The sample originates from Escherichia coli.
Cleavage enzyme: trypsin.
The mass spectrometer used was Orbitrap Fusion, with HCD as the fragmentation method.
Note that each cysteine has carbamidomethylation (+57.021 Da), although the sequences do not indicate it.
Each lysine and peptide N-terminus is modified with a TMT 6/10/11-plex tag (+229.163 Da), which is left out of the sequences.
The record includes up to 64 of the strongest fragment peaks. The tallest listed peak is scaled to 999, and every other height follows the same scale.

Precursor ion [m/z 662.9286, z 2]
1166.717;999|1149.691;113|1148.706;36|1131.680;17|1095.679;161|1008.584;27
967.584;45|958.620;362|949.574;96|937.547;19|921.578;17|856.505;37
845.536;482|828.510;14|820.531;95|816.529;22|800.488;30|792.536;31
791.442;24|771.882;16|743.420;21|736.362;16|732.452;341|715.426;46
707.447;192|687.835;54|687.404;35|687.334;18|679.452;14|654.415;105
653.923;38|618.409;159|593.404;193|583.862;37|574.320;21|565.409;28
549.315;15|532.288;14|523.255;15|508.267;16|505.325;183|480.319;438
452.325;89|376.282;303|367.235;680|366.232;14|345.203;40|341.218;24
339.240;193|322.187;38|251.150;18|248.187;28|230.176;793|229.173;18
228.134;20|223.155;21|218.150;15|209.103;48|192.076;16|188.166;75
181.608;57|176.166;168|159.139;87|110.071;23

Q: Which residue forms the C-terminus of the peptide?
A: K = lysine.

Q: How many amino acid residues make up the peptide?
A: Number of residues: 7.

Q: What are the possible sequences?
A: HIINLEK - 99%

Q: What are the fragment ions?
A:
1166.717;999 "unassigned"|1149.691;113 "unassigned"|1148.706;36 "unassigned"|1131.680;17 "unassigned"|1095.679;161 "unassigned"|1008.584;27 "unassigned"
967.584;45 "unassigned"|958.620;362 "y6"|949.574;96 "b6"|937.547;19 "unassigned"|921.578;17 "a6"|856.505;37 "unassigned"
845.536;482 "y5"|828.510;14 "y5-NH3"|820.531;95 "b5"|816.529;22 "unassigned"|800.488;30 "unassigned"|792.536;31 "a5"
791.442;24 "unassigned"|771.882;16 "unassigned"|743.420;21 "unassigned"|736.362;16 "unassigned"|732.452;341 "y4"|715.426;46 "y4-NH3"
707.447;192 "b4"|687.835;54 "unassigned"|687.404;35 "unassigned"|687.334;18 "unassigned"|679.452;14 "a4"|654.415;105 "precursor-NH3 2+"
653.923;38 "precursor-H2O 2+"|618.409;159 "y3"|593.404;193 "b3"|583.862;37 "unassigned"|574.320;21 "unassigned"|565.409;28 "a3"
549.315;15 "unassigned"|532.288;14 "unassigned"|523.255;15 "unassigned"|508.267;16 "unassigned"|505.325;183 "y2"|480.319;438 "b2"
452.325;89 "a2"|376.282;303 "y1"|367.235;680 "b1"|366.232;14 "unassigned"|345.203;40 "unassigned"|341.218;24 "unassigned"
339.240;193 "a1"|322.187;38 "unassigned"|251.150;18 "unassigned"|248.187;28 "unassigned"|230.176;793 "unassigned"|229.173;18 "unassigned"
228.134;20 "unassigned"|223.155;21 "unassigned"|218.150;15 "unassigned"|209.103;48 "unassigned"|192.076;16 "unassigned"|188.166;75 "unassigned"
181.608;57 "unassigned"|176.166;168 "unassigned"|159.139;87 "unassigned"|110.071;23 "Imm-H"

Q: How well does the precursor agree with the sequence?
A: m/z (calc) = 662.9213; error = +11.0 ppm.

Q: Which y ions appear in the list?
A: y1, y2, y3, y4, y5 and y6.

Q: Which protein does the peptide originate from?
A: Small ribosomal subunit protein uS2 (rpsB, P0A7V2), residues 39 to 45.

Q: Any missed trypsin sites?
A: None were missed.